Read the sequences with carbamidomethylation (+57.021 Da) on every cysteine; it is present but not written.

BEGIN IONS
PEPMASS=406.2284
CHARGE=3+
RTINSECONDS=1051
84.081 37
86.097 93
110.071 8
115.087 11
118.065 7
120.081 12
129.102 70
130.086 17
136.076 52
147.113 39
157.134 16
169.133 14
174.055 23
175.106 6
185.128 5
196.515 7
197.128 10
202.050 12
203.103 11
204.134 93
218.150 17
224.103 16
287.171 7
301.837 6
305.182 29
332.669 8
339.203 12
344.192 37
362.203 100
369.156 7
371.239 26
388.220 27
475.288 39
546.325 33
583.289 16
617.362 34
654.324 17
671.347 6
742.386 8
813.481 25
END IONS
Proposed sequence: KAEYIHGLASK
P(correct): 90%
Elemental formula: C55H89N15O16
Matched intensity: 39%
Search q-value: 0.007
Source protein: HhH-GPD domain-containing protein (SMACR_05541, A0A8S8ZW31)
Residues: 280-290
Taxon: Sordaria macrospora
Stretches of unproven order: K1-H6, G7-L8, A9-S10
Peak assignments: immonium K-NH3 at 84.081, immonium L/I at 86.097, immonium H at 110.071, y1-H2O at 129.102, y1-NH3 at 130.086, immonium Y at 136.076, y1 at 147.113, y3-H2O at 287.171, y3 at 305.182, y5 at 475.288, b6 at 742.386

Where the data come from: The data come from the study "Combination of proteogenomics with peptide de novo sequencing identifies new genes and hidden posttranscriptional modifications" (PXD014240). Biological source: Sordaria macrospora. The protease here was trypsin.